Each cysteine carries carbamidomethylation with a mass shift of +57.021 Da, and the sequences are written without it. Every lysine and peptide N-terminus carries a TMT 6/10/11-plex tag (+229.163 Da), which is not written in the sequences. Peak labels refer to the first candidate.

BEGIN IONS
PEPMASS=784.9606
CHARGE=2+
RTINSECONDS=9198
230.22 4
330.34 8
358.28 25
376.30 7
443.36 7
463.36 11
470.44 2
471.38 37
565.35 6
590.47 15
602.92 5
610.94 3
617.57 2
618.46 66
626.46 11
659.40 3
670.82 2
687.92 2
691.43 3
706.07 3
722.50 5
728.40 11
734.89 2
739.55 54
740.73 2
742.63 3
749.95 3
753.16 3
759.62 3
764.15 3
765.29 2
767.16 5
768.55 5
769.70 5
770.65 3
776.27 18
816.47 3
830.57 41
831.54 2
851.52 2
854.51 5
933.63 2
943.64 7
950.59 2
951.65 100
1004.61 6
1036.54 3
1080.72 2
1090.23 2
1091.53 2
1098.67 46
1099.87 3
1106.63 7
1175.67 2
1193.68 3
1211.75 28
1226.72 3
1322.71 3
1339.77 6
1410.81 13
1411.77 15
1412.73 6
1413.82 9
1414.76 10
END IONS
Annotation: 376.30 [y1] | 463.36 [y2] | 626.46 [y3] | 739.55 [y4] | 854.51 [y5] | 951.65 [y6] | 1098.67 [y7] | 1211.75 [y8] | 358.28 [b1] | 471.38 [b2] | 618.46 [b3] | 830.57 [b5] | 943.64 [b6] | 1106.63 [b7] | 1193.68 [b8] | 722.50 [y4-NH3] | 933.63 [y6-H2O] | 1080.72 [y7-H2O] | 1175.67 [b8-H2O] | 330.34 [a1] | 443.36 [a2] | 590.47 [a3] | 776.27 [precursor-H2O(2+)] | 740.73 [y4 13C] | 831.54 [b5 13C]
Potential peptides:
1. QLFPDLYSK (99%)
Mods: only the fixed ones
Precursor error: +3.2 ppm
Cleavages seen: 8 of 8
Precursor neutral mass: 1567.907 Da
Order taken from the database: none

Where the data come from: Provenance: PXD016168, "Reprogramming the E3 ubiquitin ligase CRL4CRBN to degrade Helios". The biological material was derived from Homo sapiens. Recorded for this sample: run type: fraction series; strain: Jurkat; material: cells; health: T-cell acute lymphoblastic leukemia cell line; time: 4 hours; tmt channels: vehicle (DMSO) x3, ALV1 1 µM, ALV2 1 µM; fraction: 22. Cleaved with trypsin. The instrument in this experiment was Orbitrap Fusion Lumos; ions were fragmented by CID. The fragment scans are low resolution (about ±0.5 m/z).